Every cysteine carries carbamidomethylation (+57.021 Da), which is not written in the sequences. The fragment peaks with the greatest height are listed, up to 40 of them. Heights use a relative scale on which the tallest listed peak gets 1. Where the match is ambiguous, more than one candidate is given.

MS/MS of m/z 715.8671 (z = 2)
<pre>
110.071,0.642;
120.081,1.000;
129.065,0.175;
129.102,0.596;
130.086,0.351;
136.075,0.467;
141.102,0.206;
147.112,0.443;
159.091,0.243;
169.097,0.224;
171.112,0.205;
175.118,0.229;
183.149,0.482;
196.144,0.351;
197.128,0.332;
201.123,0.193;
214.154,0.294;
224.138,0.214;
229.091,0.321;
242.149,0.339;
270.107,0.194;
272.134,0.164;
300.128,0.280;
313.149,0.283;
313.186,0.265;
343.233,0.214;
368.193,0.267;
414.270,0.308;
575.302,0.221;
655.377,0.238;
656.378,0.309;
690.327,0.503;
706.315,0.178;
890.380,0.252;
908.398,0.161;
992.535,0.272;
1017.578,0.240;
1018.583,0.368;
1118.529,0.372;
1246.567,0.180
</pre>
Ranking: {"QLAPIW(+31.99)DELGEK": "90%"}
Modifications: dioxidation on W6
Calculated mass: 1429.7089 Da
Explained intensity: 34%
Backbone bonds with an ion: 6 of 11
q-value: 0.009
Order taken from the database: Q1-L2, P4-I5, E8-E11
Matched peaks: 147.112 [y1 +K], 575.302 [y5], 690.327 [y6 +D], 908.398 [y7 +W(+31.99)], 1118.529 [y9 +PI], 242.149 [b2 +QL], 313.186 [b3 +A], 129.102 [y1-H2O], 130.086 [y1-NH3], 890.380 [y7-H2O], 224.138 [b2-H2O], 214.154 [a2], 159.091 [Imm-W]

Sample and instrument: The sample under study is from Mytilus edulis. The enzyme used for digestion was trypsin. What were the spectra measured on? Q Exactive.